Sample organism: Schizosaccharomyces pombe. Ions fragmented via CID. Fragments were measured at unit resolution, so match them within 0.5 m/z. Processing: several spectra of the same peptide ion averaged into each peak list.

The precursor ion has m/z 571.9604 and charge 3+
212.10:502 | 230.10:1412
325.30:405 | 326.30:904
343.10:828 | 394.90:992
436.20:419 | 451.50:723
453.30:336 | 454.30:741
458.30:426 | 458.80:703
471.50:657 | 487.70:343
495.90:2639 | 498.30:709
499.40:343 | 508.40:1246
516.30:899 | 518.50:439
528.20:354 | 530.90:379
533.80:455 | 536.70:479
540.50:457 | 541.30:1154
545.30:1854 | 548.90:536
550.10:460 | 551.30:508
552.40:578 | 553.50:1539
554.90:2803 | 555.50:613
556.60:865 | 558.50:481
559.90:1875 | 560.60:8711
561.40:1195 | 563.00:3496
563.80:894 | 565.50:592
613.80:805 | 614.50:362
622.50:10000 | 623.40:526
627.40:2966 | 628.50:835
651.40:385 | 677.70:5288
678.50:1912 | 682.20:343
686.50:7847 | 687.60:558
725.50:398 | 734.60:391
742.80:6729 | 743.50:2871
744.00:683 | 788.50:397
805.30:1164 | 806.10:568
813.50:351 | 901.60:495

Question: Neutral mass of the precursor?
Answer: Subtract 1.00728 from the m/z and multiply the result by 3: 1712.859 Da.

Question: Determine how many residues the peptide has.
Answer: The peptide has 14 residues.

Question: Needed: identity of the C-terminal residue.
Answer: That is arginine (R).

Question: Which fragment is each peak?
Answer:
y4: 552.40
y5 +V: 651.40
y6 +H: 788.50
y6 2+: 394.90
y7 +L: 901.60
y7 2+: 451.50
y8 2+ +N: 508.40
y9 2+ +N: 565.50
y10 2+ +N: 622.50
y11 2+ +Q: 686.50
y12 2+ +L: 742.80
y12 3+: 495.90
b2 +DN: 230.10
b3 +L: 343.10
b7: 813.50
b2-H2O: 212.10
b4-H2O: 453.30
y5 2+ or b3-NH3: 326.30

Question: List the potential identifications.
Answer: DNLQNNNLHVYLTR
P(correct): 0.99
Next best: none